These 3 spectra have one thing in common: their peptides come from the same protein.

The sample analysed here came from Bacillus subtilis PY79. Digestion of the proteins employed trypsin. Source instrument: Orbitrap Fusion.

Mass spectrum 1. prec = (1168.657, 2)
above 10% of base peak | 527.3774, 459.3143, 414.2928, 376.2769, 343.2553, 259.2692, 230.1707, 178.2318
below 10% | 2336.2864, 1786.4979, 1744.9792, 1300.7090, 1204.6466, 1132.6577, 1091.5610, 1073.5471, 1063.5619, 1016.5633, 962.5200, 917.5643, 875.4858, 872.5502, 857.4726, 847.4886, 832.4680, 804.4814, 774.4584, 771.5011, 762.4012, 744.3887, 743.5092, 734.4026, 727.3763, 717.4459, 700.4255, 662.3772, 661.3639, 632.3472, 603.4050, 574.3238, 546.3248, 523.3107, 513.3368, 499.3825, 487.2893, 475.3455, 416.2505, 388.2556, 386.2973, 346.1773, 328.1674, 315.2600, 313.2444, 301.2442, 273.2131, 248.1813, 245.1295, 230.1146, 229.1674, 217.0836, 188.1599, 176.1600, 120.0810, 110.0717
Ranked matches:
1. [TMT6plex]-WASSTLSEISQLSNQVK[TMT6plex]: fairly confident
Annotated peaks: {"230.1707": "cleaved tag", "376.2769": "y1", "388.2556": "a1", "416.2505": "b1", "475.3455": "y2", "487.2893": "b2", "546.3248": "a3", "574.3238": "b3", "603.4050": "y3", "700.4255": "y4-NH3", "717.4459": "y4", "734.4026": "a5", "744.3887": "b5-H2O", "762.4012": "b5", "804.4814": "y5", "847.4886": "a6", "857.4726": "b6-H2O", "875.4858": "b6", "917.5643": "y6", "962.5200": "b7", "1063.5619": "a8", "1073.5471": "b8-H2O", "1091.5610": "b8", "1132.6577": "y8", "1204.6466": "b9", "1744.9792": "y14-H2O", "2336.2864": "parent"}

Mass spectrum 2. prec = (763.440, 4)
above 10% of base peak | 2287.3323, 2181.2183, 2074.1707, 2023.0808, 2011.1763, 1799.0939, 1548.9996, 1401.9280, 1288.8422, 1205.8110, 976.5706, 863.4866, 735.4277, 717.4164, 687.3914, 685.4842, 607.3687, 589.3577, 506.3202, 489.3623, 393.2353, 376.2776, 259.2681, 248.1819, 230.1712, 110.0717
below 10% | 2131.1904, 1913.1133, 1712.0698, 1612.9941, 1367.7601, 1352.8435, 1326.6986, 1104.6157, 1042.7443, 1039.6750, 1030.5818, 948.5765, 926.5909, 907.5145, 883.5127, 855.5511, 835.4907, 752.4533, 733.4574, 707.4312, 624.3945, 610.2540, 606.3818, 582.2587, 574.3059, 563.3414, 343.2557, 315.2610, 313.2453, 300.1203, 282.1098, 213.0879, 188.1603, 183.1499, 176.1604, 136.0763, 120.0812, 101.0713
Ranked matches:
1. [TMT6plex]-YLTQQLPDSYFIM[Oxidation]YK[TMT6plex]PVLK[TMT6plex]: confident
Annotated peaks: {"101.0713": "Imm-Q", "120.0812": "Imm-F", "136.0763": "Imm-Y", "230.1712": "cleaved tag", "282.1098": "internal PDS-H2O", "300.1203": "internal PDS", "376.2776": "y1", "393.2353": "b1", "489.3623": "y2", "506.3202": "b2", "589.3577": "b3-H2O", "607.3687": "b3", "610.2540": "internal PDSYF", "685.4842": "y4", "707.4312": "a4", "717.4164": "b4-H2O", "735.4277": "b4", "835.4907": "a5", "863.4866": "b5", "948.5765": "a6", "976.5706": "b6", "1042.7443": "y5", "1205.8110": "y6", "1288.8422": "y7-CH4SO", "1352.8435": "y7", "1401.9280": "y8-CH4SO", "1548.9996": "y9-CH4SO", "1612.9941": "y9", "1712.0698": "y10-CH4SO", "1799.0939": "y11-CH4SO", "2011.1763": "y13-CH4SO"}

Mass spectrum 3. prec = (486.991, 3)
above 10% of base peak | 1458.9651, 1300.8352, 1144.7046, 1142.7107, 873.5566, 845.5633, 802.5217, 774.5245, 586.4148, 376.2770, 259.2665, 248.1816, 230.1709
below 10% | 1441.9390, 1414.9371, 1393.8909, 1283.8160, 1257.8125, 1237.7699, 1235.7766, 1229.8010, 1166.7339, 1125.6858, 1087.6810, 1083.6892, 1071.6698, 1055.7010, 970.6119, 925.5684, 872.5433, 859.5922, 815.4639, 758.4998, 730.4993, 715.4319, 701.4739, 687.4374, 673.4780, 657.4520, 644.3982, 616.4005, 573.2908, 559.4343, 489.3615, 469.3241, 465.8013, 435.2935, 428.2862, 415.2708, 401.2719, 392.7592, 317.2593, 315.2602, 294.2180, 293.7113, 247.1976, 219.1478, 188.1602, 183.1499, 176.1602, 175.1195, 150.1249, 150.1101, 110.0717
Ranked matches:
1. [TMT6plex]-K[TMT6plex]NTAPIK[TMT6plex]: confident
Annotated peaks: {"230.1709": "cleaved tag", "293.7113": "y3 2+", "294.2180": "b1 2+", "376.2770": "y1", "392.7592": "b3-H2O 2+", "489.3615": "y2", "559.4343": "a1", "586.4148": "y3", "657.4520": "y4", "673.4780": "a2", "701.4739": "b2", "758.4998": "y5", "774.5245": "a3", "802.5217": "b3", "845.5633": "a4", "872.5433": "y6", "873.5566": "b4", "970.6119": "b5", "1055.7010": "a6", "1083.6892": "b6", "1458.9651": "parent"}

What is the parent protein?
Uncharacterized protein YtlQ (ytlQ, O34471).

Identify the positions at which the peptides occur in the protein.
WASSTLSEISQLSNQVK (116-132), YLTQQLPDSYFIMYKPVLK (139-157), KNTAPIK (272-278).

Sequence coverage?
In residues: 43 of 304, or 14%.